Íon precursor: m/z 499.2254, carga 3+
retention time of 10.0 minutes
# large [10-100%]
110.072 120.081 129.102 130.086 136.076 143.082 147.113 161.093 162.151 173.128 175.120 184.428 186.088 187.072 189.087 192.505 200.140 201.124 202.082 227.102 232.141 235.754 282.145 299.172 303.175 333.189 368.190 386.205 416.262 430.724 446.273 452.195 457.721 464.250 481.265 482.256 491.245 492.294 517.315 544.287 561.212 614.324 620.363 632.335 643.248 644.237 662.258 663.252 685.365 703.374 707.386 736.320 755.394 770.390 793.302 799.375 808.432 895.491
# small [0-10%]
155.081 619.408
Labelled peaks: y1 (175.120), y2 (303.175), y3 (416.262), y4 (517.315), b4 (561.212), y5-H2O (614.324), y5 (632.335), b5-H2O (644.237), b5 (662.258), y6-H2O (685.365), y6 (703.374), b6 (793.302)
Top hit: REC(cam)DTMADTLQR
ID confidence: 99%
Modified residues: carbamidomethylation on C3
Monoisotopic mass: 1494.6555 Da
Precursor error: -0.8 ppm
Matched intensity: 19%
Bonds covered: 8 of 11
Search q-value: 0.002
Observed mass: 1494.654 Da

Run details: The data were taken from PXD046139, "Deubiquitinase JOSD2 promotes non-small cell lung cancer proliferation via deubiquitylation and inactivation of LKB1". Biological source: Homo sapiens. Experimental condition: material: cell lysate affinity pull-down. Digestion of the proteins employed trypsin. The peptide ions were fragmented by HCD; the mass spectrometer was Q Exactive Plus.